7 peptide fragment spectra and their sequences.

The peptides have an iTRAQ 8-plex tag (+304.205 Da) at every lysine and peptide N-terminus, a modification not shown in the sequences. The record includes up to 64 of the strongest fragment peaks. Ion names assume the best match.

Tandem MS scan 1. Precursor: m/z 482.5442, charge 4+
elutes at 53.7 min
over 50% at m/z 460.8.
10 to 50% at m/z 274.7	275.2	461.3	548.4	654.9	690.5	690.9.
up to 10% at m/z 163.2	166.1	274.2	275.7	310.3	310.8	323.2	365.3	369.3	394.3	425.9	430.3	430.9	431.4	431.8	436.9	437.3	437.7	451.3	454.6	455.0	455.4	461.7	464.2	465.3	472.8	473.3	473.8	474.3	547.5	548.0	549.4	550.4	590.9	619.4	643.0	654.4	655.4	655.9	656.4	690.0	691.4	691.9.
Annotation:
m/z 451.3: y1 +K
m/z 548.4: y2 +P
m/z 274.7: y2²⁺
m/z 619.4: y3 +A
m/z 310.3: y3²⁺
m/z 425.9: b2²⁺ +KL
m/z 547.5: b4²⁺ +NE
m/z 654.9: b6²⁺ +SQ
m/z 690.5: b7²⁺ +A
m/z 549.4: y2 M+1
Top candidate: KLNESQAPK [99%]
Calculated mass: 1926.1666 Da
Matched intensity: 41%
Cleavages seen: 5 of 8
Residues the ladder does not order: K1-L2, N3-E4, S5-Q6

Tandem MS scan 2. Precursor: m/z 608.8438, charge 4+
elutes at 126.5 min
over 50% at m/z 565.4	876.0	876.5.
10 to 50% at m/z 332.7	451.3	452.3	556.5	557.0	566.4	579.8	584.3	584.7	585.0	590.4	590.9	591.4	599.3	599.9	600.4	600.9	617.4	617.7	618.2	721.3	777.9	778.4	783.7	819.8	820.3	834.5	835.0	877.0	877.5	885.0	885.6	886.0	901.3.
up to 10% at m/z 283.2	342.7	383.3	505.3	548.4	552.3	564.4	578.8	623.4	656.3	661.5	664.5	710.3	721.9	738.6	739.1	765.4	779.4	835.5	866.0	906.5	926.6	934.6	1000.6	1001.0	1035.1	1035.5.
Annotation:
m/z 451.3: y1 +K
m/z 565.4: y2 +N
m/z 283.2: y2²⁺
m/z 664.5: y3 +V
m/z 765.4: y4 +T
m/z 383.3: y4²⁺
m/z 906.5: b5
m/z 578.8: b7²⁺ +LH
m/z 721.3: b10²⁺ +LGD
m/z 777.9: b11²⁺ +I
m/z 834.5: b12²⁺ +L
m/z 885.0: b13²⁺ +T
m/z 934.6: b14²⁺ +V
m/z 926.6: y14-H2O²⁺
m/z 876.0: b13-H2O²⁺
m/z 548.4: y2-NH3 or y12³⁺
m/z 452.3: y1 M+1
m/z 566.4: y2 M+1
Top candidate: EEDIDLHLGDILTVNK [99%]
Calculated mass: 2431.3420 Da
Matched intensity: 35%
Cleavages seen: 8 of 15
Residues the ladder does not order: E1-D5, L6-H7, L8-D10

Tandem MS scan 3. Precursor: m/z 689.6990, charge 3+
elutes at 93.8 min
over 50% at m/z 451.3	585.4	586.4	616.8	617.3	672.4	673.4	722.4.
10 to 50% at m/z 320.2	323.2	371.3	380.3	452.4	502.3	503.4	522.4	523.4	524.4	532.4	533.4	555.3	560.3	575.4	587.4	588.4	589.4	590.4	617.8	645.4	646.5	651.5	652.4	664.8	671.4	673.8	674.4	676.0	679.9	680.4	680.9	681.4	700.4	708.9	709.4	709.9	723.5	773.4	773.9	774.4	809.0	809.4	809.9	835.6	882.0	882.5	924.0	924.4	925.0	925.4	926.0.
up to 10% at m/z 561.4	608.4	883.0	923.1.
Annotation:
m/z 451.3: y1 +K
m/z 522.4: y2 +A
m/z 651.5: y3 +E
m/z 722.4: y4 +A
m/z 835.6: y5 +L
m/z 503.4: b7²⁺
m/z 560.3: b8²⁺ +N
m/z 616.8: b9²⁺ +L
m/z 673.4: b10²⁺ +L
m/z 708.9: b11²⁺ +A
m/z 773.4: b12²⁺ +E
m/z 809.0: b13²⁺ +A
m/z 452.4: y1 M+1
m/z 523.4: y2 M+1
m/z 652.4: y3 M+1
m/z 723.5: y4 M+1
Top candidate: DDPSQSANLLAEAK [90%]
Calculated mass: 2066.1105 Da
Matched intensity: 39%
Cleavages seen: 7 of 13
Residues the ladder does not order: D1-A7

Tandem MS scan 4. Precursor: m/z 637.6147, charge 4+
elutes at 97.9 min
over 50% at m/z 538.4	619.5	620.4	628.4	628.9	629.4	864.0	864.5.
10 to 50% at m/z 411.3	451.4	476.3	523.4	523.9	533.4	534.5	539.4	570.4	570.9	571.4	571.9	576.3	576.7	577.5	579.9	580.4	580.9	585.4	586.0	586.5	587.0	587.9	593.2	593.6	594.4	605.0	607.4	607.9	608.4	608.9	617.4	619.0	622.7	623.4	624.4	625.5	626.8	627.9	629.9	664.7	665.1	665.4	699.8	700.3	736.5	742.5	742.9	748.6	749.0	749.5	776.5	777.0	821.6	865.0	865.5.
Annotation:
m/z 451.4: y1 +K
m/z 538.4: y2 +S
m/z 821.6: y5 +PSV
m/z 411.3: y5²⁺
m/z 742.5: y8²⁺ +KDD
m/z 476.3: b2 +NG
m/z 623.4: b3 +F
m/z 736.5: b4 +I
m/z 864.5: b5 +Q
m/z 749.0: b8²⁺ +SLK
m/z 864.0: b10²⁺ +DD
m/z 539.4: y2 M+1
Top candidate: NGFIQSLKDDPSVSK [99%]
Calculated mass: 2546.4472 Da
Matched intensity: 25%
Cleavages seen: 9 of 14
Residues the ladder does not order: N1-G2, S6-L7, P11-V13

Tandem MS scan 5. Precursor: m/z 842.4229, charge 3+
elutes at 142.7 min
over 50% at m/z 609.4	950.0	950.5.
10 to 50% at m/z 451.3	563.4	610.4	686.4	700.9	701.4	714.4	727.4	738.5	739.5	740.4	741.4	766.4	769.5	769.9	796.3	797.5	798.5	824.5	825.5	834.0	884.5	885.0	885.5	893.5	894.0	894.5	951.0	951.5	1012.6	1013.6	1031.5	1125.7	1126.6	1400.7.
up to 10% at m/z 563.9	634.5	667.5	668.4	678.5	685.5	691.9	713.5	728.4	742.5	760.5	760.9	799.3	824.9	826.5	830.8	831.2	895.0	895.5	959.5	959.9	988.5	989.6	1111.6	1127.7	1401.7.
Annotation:
m/z 609.4: y5
m/z 740.4: y6 +M
m/z 988.5: y8 +FT
m/z 1400.7: y12
m/z 700.9: y12²⁺
m/z 634.5: b3 +ESL
m/z 797.5: b4 +Y
m/z 884.5: b5 +S
m/z 1012.6: b6 +Q
m/z 1125.7: b7 +L
m/z 893.5: b13²⁺
m/z 824.5: y7-NH3
m/z 691.9: y12-H2O²⁺
m/z 760.5: b11-H2O²⁺
m/z 834.0: b12-H2O²⁺
m/z 950.0: b14-H2O²⁺
m/z 769.5: b11²⁺ or a4
m/z 610.4: y5 M+1
m/z 741.4: y6 M+1
m/z 798.5: b4 M+1
m/z 1013.6: b6 M+1
m/z 1126.6: b7 M+1
m/z 1401.7: y12 M+1
Top candidate: ESLYSQLPIDSFTMPSYSR [90%]
Calculated mass: 2524.2462 Da
Matched intensity: 49%
Cleavages seen: 8 of 18
Residues the ladder does not order: E1-L3, P8-S11, F12-T13, P15-R19

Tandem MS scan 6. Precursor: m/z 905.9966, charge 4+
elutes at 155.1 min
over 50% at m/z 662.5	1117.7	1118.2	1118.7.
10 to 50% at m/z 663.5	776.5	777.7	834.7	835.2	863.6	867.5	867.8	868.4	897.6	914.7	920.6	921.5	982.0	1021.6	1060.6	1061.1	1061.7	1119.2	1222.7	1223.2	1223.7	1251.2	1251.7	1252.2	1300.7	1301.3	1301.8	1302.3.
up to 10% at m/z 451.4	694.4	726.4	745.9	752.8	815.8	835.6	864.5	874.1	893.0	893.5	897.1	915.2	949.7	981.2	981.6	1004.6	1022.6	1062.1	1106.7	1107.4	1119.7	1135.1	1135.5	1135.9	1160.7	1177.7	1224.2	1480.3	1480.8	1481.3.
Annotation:
m/z 451.4: y1 +K
m/z 662.5: y3 +PN
m/z 776.5: y4 +N
m/z 920.6: y6 +GS
m/z 1021.6: y7 +T
m/z 1177.7: y9 +GV
m/z 694.4: y11²⁺ +PI
m/z 1060.6: b16²⁺
m/z 1117.7: b17²⁺ +N
m/z 1222.7: b19²⁺ +PI
m/z 1251.2: b20²⁺ +G
m/z 1300.7: b21²⁺ +V
m/z 1480.3: b25²⁺
m/z 1160.7: y9-NH3
m/z 863.6: y5 or b5
m/z 663.5: y3 M+1
m/z 921.5: y6 M+1
m/z 1022.6: y7 M+1
Top candidate: M[Oxidation]ALNLWPVPHGLEDLLNPIGVTGSNPNK [85%]
Calculated mass: 3619.9646 Da
Matched intensity: 37%
Cleavages seen: 9 of 27
Residues the ladder does not order: M1-L16, P18-I19, G23-S24, P26-N27

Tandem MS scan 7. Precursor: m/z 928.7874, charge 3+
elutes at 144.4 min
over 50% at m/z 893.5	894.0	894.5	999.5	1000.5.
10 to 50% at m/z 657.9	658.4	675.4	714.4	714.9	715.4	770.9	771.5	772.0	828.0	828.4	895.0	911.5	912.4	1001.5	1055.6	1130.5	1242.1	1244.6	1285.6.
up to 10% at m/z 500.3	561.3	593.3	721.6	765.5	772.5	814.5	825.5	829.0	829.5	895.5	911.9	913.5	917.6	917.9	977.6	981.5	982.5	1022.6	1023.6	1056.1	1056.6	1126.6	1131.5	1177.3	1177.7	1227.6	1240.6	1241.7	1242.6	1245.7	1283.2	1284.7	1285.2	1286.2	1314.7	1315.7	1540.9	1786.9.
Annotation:
m/z 561.3: y4
m/z 675.4: y5 +N
m/z 999.5: y8 +PNL
m/z 500.3: y8²⁺
m/z 1130.5: y9 +M
m/z 1244.6: y10 +N
m/z 1022.6: b6
m/z 1314.7: b8 +YE
m/z 657.9: b8²⁺
m/z 714.4: b9²⁺ +I
m/z 1540.9: b10 +L
m/z 770.9: b10²⁺
m/z 828.0: b11²⁺ +N
m/z 893.5: b12²⁺ +M
m/z 1055.6: b15²⁺ +PNL
m/z 1177.3: b17²⁺ +NE
m/z 1241.7: b18²⁺ +E
m/z 658.4: y5-NH3
m/z 981.5: y8-H2O
m/z 1227.6: y10-NH3
m/z 1000.5: y8 M+1
m/z 1023.6: b6 M+1
m/z 1131.5: y9 M+1
m/z 1245.7: y10 M+1
m/z 1315.7: b8 M+1
Top candidate: EQQNAFYEILNMPNLNEEQR [90%]
Calculated mass: 2783.3491 Da
Matched intensity: 50%
Cleavages seen: 10 of 19
Residues the ladder does not order: E1-F6, Y7-E8, P13-L15, Q19-R20

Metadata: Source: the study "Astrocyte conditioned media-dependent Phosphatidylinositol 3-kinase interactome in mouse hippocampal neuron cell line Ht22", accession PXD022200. The specimen is from Mus musculus. The study asks which proteins bind neuronal PI3K in response to astrocyte-secreted signals. Light formalin crosslinking, p85 PI3K immunoprecipitation, urea denaturation, TCEP/4-vinylpyridine, trypsin digest, iTRAQ 8plex, pooled; C18 pH 2 cleanup plus high-pH RP fractions; 260-min nano-LC C18, Orbitrap Fusion SPS-MS3 reporter quantification. Recorded for this sample: strain: Ht22; material: cells; extract: PI3K p85 immunoprecipitate; mixed channels: astrocyte conditioned media x3, cell-free media x3, blocking-peptide negative control. enzyme=trypsin. Spectra were recorded on Orbitrap Fusion using CID fragmentation. Expect fragment mass errors of up to 0.5 m/z.